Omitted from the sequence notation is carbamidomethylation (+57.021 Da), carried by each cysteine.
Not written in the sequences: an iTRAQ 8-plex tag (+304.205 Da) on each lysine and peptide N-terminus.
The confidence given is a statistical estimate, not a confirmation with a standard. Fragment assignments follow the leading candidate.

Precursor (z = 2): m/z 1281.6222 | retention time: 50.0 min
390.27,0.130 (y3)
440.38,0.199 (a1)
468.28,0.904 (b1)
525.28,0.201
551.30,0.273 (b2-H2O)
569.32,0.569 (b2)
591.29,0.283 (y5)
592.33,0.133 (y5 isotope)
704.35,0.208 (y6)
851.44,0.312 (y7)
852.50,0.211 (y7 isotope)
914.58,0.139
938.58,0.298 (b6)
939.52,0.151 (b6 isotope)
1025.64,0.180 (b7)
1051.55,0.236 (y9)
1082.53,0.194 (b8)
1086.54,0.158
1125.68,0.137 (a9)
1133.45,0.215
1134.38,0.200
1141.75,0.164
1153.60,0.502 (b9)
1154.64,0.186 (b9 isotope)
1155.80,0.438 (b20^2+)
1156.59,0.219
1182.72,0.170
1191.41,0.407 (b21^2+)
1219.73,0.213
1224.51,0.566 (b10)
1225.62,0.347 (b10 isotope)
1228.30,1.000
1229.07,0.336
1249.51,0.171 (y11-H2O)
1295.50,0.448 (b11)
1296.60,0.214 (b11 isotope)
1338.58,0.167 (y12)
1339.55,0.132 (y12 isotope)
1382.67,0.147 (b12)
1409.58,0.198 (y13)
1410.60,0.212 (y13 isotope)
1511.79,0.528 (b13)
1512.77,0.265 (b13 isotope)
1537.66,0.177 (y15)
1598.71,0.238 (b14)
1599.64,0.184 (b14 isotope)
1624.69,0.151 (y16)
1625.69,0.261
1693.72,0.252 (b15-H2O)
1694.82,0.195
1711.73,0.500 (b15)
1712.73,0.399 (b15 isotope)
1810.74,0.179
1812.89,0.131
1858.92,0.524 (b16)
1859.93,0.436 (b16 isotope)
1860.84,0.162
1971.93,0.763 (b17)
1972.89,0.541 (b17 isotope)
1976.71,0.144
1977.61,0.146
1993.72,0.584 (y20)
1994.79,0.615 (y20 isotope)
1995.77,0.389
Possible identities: {"YTPSGQSGAAASESLFISNHAY": "high"}
Molecular formula: C106[13C]7H168N29[15N]O38
Monoisotopic mass: 2561.2341 Da
Mass error: -1.7 ppm
Explained intensity: 76%
Bonds covered: 17 of 21
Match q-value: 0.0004
Neutral mass: 2561.230 Da
Stretches of unproven order: P3-Q6, S18-N19

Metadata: The sample originates from Rattus rattus. Experimental condition: material: INS-1E insulinoma cells; strain: INS-1E. Enzyme: trypsin. These are CID spectra acquired on LTQ Orbitrap Velos. The fragment scans are low resolution (about ±0.5 m/z).